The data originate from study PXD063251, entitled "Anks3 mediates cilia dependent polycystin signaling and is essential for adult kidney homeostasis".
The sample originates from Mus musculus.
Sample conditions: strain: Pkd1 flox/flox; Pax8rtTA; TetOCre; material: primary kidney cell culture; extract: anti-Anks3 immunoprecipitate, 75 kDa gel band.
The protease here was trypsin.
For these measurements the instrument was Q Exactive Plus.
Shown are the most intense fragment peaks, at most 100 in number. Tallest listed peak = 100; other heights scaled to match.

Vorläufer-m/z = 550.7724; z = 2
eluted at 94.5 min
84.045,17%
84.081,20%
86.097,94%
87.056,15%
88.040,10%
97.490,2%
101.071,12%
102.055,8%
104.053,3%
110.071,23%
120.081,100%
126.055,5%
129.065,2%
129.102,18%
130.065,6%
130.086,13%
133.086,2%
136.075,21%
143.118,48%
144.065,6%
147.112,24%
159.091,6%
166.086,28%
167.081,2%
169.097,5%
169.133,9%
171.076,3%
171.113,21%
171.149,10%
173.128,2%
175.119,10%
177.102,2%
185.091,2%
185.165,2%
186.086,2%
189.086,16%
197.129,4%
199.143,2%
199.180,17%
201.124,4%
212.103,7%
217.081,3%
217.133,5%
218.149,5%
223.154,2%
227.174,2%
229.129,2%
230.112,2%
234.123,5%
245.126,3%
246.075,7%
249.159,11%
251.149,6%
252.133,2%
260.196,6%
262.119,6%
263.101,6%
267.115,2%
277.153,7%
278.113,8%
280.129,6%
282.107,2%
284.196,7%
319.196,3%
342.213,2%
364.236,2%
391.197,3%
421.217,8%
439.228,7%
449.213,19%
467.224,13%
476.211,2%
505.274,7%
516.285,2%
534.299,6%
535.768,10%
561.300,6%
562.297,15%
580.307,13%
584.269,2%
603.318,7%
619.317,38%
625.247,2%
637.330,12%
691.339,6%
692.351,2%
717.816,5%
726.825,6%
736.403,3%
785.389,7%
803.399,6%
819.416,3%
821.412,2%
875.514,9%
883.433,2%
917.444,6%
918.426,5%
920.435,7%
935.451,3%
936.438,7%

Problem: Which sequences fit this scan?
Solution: ESLHLGPSNF
Confidence: very high

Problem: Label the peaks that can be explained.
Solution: 84.045 = Imm-E-H2O, 86.097 = Imm-L/I, 87.056 = Imm-N, 102.055 = a1+, 110.071 = Imm-H, 120.081 = Imm-F, 143.118 = internal-LG-CO, 166.086 = y1+, 167.081 = internal-PS-H2O, 171.113 = internal-LG, 173.128 = internal-SL-CO, 185.091 = internal-PS, 189.086 = a2+, 201.124 = internal-SL, 217.081 = b2+, 223.154 = internal-LH-CO, 251.149 = internal-LH, 262.119 = y2-H2O+, 263.101 = y2-NH3+, 280.129 = y2+, 364.236 = internal-LHL, 439.228 = a4+, 449.213 = b4-H2O+, 467.224 = b4+, 562.297 = b5-H2O+, 580.307 = b5+, 619.317 = b6-H2O+, 637.330 = b6+, 803.399 = b8-H2O+, 821.412 = b8+, 917.444 = b9-H2O+, 918.426 = b9-NH3+, 935.451 = b9+